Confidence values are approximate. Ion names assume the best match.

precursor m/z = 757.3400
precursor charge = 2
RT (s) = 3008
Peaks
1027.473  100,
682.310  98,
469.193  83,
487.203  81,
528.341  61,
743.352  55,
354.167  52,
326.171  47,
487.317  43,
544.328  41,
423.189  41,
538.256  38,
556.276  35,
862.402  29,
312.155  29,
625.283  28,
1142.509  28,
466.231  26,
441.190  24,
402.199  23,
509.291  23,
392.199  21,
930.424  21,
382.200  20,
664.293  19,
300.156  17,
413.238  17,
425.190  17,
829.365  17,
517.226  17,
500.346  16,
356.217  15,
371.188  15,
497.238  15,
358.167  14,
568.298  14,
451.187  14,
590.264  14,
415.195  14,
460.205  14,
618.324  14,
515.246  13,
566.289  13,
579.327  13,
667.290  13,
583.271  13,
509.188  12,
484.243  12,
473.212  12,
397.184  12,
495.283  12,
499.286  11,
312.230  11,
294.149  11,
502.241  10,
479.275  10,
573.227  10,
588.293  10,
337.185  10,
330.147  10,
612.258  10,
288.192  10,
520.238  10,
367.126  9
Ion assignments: y4 538.256, y5 +S 625.283, y6 +G 682.310, y7 +F 829.365, y7++ 415.195, y8 +T 930.424, y9 +P 1027.473, y10 +D 1142.509, b4 487.203, y4-H2O 520.238, y6-H2O 664.293, b3-H2O 354.167, b4-H2O 469.193, b6-H2O 667.290, int(IDP) 326.171, int(GSKE) 402.199, int(SKED) 460.205, int(PTFGSK) 618.324
Top candidate: EEIDPTFGSKEDF - 99%
Mods: none
Mass error: +2.3 ppm
Bond coverage: 7 of 12
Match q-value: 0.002
Taxon: Camelus dromedarius
Precursor neutral mass: 1512.665 Da

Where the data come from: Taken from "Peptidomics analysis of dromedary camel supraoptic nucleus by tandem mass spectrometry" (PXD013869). The origin of the sample is Camelus dromedarius. The sample: run type: fraction series; material: supraoptic nucleus; setting: winter; extract: aqueous 2,5-dihydroxybenzoic acid extract, C18 HPLC fraction. The experiment did not involve protease digestion of the sample. Data were collected on impact HD.